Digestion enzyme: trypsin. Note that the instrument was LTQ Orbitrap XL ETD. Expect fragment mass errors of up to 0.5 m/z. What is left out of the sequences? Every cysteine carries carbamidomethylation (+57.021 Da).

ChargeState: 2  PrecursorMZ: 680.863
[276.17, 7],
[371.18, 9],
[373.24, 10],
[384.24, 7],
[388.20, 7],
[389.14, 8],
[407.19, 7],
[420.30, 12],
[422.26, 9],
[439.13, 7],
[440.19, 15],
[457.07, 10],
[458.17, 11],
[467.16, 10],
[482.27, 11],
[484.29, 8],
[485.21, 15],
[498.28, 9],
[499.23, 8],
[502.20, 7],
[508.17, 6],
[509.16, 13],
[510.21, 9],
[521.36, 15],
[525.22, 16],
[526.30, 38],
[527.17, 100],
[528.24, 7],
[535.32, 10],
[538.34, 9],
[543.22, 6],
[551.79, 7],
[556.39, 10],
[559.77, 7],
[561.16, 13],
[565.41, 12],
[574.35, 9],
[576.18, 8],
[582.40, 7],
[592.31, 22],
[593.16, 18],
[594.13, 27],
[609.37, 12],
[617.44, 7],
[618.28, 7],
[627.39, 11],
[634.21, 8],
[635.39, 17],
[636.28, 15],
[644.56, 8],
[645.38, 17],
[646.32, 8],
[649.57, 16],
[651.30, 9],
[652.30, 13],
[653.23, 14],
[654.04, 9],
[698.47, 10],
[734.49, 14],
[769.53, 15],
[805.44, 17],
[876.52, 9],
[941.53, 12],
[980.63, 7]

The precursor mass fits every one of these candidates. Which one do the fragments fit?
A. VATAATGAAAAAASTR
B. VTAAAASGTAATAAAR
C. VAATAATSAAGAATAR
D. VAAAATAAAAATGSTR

VAAAATAAAAATGSTR, labeled D.

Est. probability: 99%
Labelled peaks:
276.17,y2
420.30,y4
521.36,y5
592.31,y6
734.49,y8
805.44,y9
876.52,y10
384.24,b5
485.21,b6
556.39,b7
627.39,b8
698.47,b9
769.53,b10
941.53,b12
574.35,y6-H2O
645.38,y7-H2O
538.34,b7-H2O
609.37,b8-H2O
980.63,b13-H2O